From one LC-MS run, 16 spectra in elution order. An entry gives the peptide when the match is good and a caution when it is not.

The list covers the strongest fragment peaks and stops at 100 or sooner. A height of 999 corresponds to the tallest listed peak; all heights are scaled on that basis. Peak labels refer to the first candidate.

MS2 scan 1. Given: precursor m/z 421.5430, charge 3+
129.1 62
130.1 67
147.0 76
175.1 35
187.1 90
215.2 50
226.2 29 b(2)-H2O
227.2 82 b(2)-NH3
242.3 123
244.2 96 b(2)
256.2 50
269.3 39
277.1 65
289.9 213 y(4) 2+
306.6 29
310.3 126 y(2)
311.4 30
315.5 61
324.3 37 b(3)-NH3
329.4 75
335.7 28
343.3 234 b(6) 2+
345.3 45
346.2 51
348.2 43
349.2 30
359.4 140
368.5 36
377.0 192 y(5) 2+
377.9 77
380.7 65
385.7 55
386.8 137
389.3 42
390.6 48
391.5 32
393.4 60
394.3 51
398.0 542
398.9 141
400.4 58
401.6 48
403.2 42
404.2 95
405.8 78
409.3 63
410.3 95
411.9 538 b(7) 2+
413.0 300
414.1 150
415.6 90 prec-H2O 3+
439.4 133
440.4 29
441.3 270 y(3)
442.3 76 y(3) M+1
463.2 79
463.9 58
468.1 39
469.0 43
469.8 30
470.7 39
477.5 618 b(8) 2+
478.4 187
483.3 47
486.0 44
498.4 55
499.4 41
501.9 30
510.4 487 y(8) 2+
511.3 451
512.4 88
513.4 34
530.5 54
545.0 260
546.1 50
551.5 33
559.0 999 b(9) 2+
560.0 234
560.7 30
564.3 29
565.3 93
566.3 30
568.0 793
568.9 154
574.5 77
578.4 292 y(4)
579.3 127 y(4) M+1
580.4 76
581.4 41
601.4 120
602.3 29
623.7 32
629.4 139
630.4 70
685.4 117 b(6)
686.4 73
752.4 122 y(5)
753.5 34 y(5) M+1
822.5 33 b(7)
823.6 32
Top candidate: SRPGLC[Propionamide]HMYK 90%
Modifications: propionamide on C6
Backbone bonds with an ion: 6 of 9
Organism: Mus musculus

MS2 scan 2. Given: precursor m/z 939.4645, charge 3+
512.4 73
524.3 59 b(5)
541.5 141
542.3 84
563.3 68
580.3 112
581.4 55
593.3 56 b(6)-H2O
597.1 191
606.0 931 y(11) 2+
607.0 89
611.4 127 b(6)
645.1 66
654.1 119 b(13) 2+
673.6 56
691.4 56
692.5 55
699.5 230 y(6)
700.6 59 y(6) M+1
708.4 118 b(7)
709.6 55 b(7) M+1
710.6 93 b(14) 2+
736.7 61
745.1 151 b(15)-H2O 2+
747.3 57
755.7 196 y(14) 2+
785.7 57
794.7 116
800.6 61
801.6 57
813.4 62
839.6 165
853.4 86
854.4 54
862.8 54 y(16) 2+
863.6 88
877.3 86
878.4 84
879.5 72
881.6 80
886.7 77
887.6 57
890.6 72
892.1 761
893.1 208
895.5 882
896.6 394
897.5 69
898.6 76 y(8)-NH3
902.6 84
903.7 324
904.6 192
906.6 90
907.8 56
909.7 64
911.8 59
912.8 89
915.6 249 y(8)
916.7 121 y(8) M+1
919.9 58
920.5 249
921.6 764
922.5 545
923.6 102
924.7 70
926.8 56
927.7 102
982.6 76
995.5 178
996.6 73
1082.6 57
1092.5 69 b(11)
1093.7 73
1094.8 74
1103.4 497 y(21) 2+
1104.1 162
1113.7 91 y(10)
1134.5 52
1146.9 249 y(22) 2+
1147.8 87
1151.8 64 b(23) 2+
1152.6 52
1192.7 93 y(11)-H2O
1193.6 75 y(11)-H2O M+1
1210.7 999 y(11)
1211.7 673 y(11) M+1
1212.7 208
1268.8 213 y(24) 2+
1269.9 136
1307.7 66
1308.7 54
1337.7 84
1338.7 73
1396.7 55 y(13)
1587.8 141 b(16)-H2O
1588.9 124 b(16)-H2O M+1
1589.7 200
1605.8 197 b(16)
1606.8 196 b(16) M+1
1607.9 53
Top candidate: AAHDESPGNNVVDISVPPTTDGQRPNK as its M+1 isotope 65%; AAHDESPGNN[Deamidated]VVDISVPPTTDGQRPNK 25%; AAHDESPGN[Deamidated]NVVDISVPPTTDGQRPNK 10%
Organism: Mus musculus

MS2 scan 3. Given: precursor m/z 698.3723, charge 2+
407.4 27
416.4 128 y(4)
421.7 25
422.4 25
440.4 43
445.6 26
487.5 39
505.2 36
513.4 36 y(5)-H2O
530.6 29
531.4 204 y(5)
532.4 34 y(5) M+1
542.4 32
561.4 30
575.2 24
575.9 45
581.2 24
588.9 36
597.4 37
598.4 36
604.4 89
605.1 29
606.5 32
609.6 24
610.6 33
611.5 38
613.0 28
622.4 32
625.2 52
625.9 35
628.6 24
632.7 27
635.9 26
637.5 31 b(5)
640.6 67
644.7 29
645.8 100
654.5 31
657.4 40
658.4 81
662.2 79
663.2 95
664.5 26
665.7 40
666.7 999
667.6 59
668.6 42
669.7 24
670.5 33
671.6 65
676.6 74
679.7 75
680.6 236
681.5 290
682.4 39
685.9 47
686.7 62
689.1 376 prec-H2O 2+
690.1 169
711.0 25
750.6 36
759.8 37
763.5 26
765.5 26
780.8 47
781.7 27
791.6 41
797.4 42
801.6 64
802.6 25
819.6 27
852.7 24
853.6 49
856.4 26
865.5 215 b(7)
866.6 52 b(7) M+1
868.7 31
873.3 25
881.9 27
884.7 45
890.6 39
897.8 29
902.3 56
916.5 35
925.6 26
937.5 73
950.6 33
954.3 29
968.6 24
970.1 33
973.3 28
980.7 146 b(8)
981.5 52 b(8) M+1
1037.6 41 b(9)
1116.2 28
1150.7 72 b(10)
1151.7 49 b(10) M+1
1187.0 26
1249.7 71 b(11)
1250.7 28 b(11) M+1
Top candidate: RFSM[Oxidation]VIDN[Deamidated]GIVK 95%
Modifications: oxidation on M4 and deamidation on N8
Backbone bonds with an ion: 6 of 11
Organism: Mus musculus

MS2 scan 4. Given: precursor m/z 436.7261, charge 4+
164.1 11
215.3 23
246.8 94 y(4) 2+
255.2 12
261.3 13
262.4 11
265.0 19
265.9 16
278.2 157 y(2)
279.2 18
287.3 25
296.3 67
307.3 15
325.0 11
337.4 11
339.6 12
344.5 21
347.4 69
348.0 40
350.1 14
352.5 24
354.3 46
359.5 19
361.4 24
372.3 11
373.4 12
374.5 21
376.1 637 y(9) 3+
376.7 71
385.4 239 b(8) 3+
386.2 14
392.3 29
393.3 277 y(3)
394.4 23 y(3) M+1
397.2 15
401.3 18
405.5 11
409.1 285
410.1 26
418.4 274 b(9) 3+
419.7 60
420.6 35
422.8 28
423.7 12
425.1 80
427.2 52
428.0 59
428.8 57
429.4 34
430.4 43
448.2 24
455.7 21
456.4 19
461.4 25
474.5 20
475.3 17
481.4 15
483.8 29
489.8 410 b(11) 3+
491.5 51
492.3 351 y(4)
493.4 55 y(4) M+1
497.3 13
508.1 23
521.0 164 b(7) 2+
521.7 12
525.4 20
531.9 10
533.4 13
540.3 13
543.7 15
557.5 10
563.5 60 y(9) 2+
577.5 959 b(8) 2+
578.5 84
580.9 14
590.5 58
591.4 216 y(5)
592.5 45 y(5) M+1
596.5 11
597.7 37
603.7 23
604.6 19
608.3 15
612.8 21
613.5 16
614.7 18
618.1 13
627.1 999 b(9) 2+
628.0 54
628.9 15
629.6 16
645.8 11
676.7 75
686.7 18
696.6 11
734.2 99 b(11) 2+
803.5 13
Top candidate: FREWHHFLVVN[Deamidated]MK 95%
Modifications: deamidation on N11
Backbone bonds with an ion: 6 of 12
Organism: Mus musculus

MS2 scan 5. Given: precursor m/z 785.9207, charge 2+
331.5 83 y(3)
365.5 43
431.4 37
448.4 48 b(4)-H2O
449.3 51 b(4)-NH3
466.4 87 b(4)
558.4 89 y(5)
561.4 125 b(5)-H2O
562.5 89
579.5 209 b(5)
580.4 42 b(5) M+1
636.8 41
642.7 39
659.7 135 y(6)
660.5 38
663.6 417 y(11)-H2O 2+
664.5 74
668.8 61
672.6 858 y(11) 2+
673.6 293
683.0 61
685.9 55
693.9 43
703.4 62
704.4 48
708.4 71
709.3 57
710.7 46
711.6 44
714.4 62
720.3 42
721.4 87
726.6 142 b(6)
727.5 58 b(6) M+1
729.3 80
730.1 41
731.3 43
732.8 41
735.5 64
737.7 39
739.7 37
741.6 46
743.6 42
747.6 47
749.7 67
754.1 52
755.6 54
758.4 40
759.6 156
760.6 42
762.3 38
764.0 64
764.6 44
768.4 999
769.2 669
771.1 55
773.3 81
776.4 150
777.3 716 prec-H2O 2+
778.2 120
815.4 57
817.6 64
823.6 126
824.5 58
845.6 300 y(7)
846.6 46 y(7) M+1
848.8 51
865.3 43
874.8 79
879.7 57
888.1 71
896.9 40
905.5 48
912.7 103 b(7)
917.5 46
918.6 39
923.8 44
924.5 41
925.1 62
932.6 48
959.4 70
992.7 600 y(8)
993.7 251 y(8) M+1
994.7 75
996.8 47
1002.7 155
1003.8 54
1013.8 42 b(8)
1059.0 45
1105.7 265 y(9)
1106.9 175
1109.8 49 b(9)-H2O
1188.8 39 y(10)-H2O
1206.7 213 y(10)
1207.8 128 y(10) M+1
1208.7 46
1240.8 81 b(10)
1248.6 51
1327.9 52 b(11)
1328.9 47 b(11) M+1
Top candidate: INHTIFWTNLSPK 99%
Modifications: none
Backbone bonds with an ion: 9 of 12
Organism: Mus musculus

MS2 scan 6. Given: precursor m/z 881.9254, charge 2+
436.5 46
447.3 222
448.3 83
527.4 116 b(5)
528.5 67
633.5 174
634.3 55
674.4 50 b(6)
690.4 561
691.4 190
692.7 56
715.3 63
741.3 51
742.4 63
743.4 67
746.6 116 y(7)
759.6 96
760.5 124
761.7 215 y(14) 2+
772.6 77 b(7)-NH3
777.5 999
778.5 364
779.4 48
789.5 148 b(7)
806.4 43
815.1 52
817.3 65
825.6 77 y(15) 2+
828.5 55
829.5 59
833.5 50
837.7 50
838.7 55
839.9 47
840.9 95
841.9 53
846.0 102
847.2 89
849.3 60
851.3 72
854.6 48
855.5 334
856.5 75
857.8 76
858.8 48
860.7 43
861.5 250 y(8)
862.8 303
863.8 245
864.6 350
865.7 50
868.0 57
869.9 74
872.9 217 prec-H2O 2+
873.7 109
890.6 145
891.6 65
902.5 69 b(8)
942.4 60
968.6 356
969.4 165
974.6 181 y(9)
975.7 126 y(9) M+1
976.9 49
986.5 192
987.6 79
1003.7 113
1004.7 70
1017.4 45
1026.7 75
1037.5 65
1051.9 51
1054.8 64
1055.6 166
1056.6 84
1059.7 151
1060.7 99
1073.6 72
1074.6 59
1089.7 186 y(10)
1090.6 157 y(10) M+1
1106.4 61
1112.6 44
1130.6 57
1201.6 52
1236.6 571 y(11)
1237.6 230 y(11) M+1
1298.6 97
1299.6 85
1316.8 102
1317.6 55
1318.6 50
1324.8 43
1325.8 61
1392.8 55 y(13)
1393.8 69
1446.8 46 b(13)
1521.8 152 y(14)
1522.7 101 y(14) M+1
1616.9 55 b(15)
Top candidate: IQEGVFDIN[Deamidated]NEAN[Deamidated]GIK 80%; IQEGVFDIN[Deamidated]N[Deamidated]EANGIK 10%; IQEGVFDINN[Deamidated]EAN[Deamidated]GIK 5%
Organism: Mus musculus

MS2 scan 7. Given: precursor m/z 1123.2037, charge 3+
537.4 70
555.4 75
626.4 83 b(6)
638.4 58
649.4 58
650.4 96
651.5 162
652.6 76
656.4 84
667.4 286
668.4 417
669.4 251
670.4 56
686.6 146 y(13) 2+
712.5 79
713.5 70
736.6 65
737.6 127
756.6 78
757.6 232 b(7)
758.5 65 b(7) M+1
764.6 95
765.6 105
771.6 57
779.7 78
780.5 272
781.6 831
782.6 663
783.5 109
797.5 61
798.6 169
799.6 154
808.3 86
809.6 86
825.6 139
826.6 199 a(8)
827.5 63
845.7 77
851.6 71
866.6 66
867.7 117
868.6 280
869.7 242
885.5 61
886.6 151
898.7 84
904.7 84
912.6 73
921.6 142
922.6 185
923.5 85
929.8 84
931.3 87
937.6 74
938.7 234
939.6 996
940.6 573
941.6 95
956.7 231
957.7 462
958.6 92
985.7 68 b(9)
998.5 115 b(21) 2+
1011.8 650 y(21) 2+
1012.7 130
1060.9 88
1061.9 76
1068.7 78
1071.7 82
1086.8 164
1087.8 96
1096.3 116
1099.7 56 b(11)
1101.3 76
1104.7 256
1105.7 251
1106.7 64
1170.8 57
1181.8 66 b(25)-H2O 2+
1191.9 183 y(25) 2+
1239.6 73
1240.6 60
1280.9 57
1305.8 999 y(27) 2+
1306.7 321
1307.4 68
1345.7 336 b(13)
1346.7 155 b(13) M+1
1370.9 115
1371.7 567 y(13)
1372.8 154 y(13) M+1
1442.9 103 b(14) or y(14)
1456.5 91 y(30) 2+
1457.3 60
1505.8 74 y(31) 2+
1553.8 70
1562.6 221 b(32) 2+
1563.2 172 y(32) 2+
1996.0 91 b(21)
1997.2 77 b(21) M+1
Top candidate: IQDVGLMPMGGM[Oxidation]VPGPVSAAAPASEAAEEEDVPK as its M+1 isotope 70%; IQDVGLMPM[Oxidation]GGMVPGPVSAAAPASEAAEEEDVPK as its M+1 isotope 15%
Organism: Mus musculus

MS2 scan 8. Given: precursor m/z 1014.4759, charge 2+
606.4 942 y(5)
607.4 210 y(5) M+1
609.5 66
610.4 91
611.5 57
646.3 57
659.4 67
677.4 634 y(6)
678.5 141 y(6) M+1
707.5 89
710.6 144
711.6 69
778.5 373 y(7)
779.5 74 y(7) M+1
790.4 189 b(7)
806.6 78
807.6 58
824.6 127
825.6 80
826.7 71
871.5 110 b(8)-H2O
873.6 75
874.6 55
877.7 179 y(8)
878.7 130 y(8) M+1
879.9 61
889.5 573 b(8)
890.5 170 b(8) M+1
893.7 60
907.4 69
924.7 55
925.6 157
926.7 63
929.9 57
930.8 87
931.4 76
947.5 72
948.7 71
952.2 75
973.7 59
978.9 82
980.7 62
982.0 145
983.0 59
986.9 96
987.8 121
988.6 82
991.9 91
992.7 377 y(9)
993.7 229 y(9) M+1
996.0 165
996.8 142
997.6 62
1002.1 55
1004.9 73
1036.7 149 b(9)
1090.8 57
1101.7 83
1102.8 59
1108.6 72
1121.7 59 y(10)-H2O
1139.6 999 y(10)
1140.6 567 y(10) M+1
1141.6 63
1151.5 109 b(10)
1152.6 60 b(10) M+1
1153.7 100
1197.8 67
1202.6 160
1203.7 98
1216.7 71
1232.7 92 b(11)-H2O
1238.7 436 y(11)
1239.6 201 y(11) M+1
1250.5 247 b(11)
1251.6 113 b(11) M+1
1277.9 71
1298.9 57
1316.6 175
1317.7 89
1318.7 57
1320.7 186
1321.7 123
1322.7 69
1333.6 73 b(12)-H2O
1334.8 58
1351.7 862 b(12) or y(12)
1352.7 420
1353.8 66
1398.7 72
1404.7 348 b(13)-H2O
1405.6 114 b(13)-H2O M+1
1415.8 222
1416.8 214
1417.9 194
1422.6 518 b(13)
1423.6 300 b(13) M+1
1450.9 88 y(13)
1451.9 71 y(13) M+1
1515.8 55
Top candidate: GADC[Carbamidomethyl]C[Propionamide]VLVFDVTAPNTFK 70%

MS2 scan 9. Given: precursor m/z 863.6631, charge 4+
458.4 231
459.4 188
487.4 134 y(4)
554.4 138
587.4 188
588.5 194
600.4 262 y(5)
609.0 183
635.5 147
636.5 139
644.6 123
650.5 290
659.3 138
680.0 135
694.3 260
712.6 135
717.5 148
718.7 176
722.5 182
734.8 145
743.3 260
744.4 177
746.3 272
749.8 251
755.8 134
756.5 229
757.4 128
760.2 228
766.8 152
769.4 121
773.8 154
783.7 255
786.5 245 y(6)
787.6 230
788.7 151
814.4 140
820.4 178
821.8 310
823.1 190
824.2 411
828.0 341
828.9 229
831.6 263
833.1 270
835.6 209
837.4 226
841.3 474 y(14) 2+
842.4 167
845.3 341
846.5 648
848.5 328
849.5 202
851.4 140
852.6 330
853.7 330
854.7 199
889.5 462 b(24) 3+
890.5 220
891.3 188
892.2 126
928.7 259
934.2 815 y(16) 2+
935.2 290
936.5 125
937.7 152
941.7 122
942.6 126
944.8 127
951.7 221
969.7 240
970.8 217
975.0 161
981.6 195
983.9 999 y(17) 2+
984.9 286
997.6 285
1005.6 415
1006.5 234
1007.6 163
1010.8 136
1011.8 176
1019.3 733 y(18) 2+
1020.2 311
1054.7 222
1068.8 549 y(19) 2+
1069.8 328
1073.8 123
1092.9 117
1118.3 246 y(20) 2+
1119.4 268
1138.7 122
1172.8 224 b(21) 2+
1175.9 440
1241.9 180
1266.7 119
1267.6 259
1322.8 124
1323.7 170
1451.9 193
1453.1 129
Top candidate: ANEFHDVNC[Carbamidomethyl]EVVAVSVDSHFSHLAWINTPR as its M+1 isotope 65%; AN[Deamidated]EFHDVNC[Carbamidomethyl]EVVAVSVDSHFSHLAWINTPR 15%; ANEFHDVN[Deamidated]C[Carbamidomethyl]EVVAVSVDSHFSHLAWINTPR 5%
Organism: Mus musculus

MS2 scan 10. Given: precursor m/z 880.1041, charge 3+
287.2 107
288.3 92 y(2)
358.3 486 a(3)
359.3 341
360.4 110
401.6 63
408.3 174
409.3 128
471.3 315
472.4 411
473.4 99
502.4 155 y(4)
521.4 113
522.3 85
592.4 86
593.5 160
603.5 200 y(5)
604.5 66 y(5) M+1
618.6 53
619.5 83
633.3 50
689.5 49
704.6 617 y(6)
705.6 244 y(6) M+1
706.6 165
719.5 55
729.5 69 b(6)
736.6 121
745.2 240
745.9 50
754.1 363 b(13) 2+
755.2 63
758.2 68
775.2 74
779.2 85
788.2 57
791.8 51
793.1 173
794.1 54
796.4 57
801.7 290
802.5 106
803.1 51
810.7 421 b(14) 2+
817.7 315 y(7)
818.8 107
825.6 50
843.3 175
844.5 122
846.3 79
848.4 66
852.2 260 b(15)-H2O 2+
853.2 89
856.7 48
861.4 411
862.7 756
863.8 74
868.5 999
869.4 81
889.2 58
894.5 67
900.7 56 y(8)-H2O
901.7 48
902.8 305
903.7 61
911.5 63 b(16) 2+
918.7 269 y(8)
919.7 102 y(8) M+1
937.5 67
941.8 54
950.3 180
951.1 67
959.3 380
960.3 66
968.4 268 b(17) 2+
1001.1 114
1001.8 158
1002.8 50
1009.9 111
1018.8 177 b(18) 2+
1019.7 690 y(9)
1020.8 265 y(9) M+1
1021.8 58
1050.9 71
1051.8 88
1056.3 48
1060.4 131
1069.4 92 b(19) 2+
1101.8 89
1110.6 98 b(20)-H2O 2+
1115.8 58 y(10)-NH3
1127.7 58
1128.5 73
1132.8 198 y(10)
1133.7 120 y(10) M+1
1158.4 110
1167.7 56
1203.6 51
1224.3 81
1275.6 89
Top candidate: TFHETLNC[Carbamidomethyl]C[Propionamide]GSNALTTLTTTILR 65%

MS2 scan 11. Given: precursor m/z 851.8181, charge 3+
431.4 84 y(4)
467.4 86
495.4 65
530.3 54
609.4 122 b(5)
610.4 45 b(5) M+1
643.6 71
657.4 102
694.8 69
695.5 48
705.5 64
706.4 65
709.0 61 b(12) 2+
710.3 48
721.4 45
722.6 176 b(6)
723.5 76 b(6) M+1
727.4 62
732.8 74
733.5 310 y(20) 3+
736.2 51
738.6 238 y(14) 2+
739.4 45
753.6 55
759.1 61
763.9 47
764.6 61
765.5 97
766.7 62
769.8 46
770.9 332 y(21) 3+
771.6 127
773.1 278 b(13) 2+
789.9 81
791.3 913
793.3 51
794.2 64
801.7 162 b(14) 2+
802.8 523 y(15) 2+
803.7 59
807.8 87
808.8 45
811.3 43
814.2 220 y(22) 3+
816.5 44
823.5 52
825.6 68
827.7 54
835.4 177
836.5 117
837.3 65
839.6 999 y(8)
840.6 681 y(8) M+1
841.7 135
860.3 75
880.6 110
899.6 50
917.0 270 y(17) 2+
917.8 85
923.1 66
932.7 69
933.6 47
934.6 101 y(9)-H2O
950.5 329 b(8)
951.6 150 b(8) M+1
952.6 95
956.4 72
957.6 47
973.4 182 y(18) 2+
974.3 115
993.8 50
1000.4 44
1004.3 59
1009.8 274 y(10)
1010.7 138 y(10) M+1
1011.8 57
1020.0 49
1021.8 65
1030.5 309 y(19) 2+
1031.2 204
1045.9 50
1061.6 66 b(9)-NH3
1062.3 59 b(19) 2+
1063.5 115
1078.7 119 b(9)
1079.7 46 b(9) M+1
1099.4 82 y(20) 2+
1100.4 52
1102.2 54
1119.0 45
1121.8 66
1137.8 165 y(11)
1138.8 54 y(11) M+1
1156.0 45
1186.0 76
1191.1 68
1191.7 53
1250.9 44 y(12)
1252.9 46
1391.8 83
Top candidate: NELHN[Deamidated]LLDKPQLQGIPVLVLGNK 75%; N[Deamidated]ELHNLLDKPQLQGIPVLVLGNK 20%

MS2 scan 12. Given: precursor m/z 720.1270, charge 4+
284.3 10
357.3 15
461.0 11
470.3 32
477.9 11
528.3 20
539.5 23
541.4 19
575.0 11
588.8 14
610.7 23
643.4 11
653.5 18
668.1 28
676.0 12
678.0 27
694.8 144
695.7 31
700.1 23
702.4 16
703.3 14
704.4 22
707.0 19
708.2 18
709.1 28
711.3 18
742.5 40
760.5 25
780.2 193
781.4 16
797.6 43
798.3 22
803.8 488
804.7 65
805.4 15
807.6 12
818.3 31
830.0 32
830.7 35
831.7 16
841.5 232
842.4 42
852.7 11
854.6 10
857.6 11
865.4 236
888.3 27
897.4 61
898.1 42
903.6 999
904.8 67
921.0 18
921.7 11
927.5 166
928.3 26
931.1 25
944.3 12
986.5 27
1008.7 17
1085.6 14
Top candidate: unassigned

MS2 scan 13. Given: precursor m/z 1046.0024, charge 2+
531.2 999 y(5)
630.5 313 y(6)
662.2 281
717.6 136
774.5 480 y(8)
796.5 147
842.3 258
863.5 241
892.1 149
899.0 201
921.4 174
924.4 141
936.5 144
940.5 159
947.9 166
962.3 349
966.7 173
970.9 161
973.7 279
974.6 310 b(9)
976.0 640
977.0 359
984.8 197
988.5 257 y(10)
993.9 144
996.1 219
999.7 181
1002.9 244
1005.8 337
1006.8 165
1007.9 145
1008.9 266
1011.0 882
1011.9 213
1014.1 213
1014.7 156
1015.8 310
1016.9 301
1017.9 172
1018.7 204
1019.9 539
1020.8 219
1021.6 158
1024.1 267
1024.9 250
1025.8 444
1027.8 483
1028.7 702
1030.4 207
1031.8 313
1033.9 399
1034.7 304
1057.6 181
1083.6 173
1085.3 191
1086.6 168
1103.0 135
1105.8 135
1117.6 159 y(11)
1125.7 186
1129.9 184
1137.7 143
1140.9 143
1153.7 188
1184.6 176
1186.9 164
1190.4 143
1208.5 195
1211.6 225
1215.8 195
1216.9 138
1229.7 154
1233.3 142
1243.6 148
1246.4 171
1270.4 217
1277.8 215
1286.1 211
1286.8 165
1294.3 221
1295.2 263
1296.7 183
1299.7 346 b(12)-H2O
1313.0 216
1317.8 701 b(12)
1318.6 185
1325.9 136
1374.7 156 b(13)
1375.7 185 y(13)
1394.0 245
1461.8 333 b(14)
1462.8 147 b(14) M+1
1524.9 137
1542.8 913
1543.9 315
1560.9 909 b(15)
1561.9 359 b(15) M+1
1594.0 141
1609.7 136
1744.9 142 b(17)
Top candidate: FADVLGLEEETLGSVPSPAC[Carbamidomethyl] 90%
Modifications: carbamidomethylation on C20
Backbone bonds with an ion: 8 of 19
Organism: Mus musculus

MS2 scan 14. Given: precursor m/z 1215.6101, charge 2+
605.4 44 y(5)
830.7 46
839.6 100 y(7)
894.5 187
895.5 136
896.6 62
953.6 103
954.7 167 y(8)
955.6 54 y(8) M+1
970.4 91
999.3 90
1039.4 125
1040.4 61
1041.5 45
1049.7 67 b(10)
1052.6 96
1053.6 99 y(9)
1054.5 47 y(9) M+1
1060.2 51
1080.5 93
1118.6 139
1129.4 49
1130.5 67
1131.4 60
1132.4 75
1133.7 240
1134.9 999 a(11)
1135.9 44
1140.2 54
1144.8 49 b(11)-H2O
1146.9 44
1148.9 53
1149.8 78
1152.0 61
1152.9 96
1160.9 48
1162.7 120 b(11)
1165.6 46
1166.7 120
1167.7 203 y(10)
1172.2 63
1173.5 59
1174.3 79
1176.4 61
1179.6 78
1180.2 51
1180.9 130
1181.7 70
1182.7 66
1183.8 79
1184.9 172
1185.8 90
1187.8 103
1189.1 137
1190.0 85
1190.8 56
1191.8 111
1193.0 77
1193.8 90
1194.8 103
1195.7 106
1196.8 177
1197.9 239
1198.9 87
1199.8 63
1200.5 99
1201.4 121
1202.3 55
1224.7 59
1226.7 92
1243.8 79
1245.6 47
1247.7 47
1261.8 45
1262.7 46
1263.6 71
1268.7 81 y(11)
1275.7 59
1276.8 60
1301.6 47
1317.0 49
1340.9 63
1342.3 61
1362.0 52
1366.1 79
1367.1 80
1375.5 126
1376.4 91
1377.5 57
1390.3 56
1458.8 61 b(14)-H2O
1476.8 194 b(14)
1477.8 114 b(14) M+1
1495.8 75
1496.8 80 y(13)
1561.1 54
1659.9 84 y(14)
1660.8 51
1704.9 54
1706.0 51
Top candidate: DSTVAVVVYDITNVN[Deamidated]SFQQTTK 65%; DSTVAVVVYDITNVNSFQQTTK as its M+1 isotope 5%; DSTVAVVVYDITN[Deamidated]VNSFQQTTK 5%

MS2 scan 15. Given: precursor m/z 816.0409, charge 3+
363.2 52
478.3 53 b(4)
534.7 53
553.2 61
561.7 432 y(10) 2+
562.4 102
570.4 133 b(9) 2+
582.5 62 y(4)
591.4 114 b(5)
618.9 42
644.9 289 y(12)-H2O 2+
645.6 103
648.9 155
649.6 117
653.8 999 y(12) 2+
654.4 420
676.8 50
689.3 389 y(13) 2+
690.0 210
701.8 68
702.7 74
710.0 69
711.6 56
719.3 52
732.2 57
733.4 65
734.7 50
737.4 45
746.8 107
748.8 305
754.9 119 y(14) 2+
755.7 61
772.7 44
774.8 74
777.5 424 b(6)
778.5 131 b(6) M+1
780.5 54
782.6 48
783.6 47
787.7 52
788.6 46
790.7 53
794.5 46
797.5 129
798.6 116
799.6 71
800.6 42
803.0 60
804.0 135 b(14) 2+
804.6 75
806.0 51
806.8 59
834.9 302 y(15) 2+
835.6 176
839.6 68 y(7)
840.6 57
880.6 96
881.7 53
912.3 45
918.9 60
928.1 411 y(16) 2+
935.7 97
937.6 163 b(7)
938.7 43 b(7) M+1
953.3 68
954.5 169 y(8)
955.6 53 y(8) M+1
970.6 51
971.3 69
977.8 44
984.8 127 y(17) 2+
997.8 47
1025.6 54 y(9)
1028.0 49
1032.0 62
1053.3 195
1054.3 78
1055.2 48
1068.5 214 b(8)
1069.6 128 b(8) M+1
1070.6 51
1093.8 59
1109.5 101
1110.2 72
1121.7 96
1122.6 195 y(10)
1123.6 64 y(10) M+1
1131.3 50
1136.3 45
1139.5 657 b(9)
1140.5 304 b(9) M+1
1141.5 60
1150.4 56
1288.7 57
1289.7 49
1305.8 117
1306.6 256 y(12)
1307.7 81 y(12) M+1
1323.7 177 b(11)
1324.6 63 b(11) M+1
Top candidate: C[Carbamidomethyl]GFLLWC[Carbamidomethyl]MAPSPAN[Deamidated]GAEMLYR as its M+1 isotope 90%
Modifications: carbamidomethylation on C1, carbamidomethylation on C7 and deamidation on N14
Backbone bonds with an ion: 11 of 20
Organism: Mus musculus

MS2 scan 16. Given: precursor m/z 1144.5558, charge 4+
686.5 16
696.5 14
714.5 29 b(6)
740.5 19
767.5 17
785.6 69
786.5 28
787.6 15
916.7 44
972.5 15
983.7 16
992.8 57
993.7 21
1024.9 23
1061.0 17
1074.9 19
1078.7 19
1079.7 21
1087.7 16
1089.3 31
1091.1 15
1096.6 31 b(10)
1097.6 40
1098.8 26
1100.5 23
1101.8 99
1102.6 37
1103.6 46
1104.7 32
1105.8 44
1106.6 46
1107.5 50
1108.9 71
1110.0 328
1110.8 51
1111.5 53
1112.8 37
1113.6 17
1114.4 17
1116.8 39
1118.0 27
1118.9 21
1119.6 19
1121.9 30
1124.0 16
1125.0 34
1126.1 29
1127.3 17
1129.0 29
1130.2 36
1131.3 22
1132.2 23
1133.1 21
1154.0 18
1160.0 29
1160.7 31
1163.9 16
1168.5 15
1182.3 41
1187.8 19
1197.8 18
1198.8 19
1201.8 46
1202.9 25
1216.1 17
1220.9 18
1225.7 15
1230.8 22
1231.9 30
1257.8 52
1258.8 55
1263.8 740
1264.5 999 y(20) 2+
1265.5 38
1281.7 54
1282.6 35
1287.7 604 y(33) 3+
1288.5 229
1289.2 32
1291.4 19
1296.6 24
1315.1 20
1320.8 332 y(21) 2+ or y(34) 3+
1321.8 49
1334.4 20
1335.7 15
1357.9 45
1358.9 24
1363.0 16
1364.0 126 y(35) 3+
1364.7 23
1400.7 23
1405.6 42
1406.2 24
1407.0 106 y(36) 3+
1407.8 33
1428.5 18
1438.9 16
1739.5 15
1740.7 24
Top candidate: GLWEEVAPTLPDGHFDGILYDTYPLSEEAWHTHQFN[Deamidated]FIK as its M+1 isotope 45%; GLWEEVAPTLPDGHFDGILYDTYPLSEEAWHTHQFNFIK as its M+2 isotope 30%; GLWEEVAPTLPDGHFDGILYDTYPLSEEAWHTHQ[Deamidated]FNFIK as its M+1 isotope 10%
Organism: Mus musculus

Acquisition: Sample: Mus musculus. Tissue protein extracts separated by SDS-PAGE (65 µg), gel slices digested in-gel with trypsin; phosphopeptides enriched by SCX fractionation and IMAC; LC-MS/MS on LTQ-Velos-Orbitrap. The sample: run type: fraction series; material: brain; extract: whole proteome, in-gel tryptic digest; fraction: 11. The digesting enzyme was trypsin. Spectra were acquired by CID fragmentation. Expect fragment mass errors of up to 0.5 m/z.